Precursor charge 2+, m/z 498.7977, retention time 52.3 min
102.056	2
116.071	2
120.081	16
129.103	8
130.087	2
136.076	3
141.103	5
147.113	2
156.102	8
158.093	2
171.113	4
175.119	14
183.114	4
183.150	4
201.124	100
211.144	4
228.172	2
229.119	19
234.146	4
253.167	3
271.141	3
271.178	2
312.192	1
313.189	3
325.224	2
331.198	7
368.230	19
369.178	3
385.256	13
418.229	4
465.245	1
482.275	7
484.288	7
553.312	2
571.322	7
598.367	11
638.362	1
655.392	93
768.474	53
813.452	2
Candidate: DIIGVNPLR - 99%
Elemental formula: C44H77N13O13; Monoisotopic mass: 995.5764 Da; Precursor error: +4.5 ppm; Matched intensity: 78%; Bonds covered: 5 of 8; Stretches of unproven order: D1-I2, V5-N6, P7-L8
Explained peaks: 158.093 [y1-NH3] | 171.113 [IG internal] | 175.119 [y1] | 183.150 [PL-CO internal] | 201.124 [a2] | 211.144 [PL internal] | 229.119 [b2] | 271.141 [GVN internal] | 271.178 [y2-NH3] | 368.230 [y3-NH3] | 385.256 [y3] | 482.275 [y4-NH3] | 598.367 [y5] | 638.362 [y6-NH3] | 655.392 [y6] | 768.474 [y7]
Likely co-fragmented peptide: IRVDSIEFLSPSK (3+, m/z 497.61): 147.113 [y1] | 234.146 [y2] | 331.198 [y3] | 418.229 [y4] | 484.288 [b4] | 571.322 [b5] | 813.452 [b7]

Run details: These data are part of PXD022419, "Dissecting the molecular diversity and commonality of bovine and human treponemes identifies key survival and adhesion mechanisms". Enzyme: trypsin. Instrument used: Q Exactive.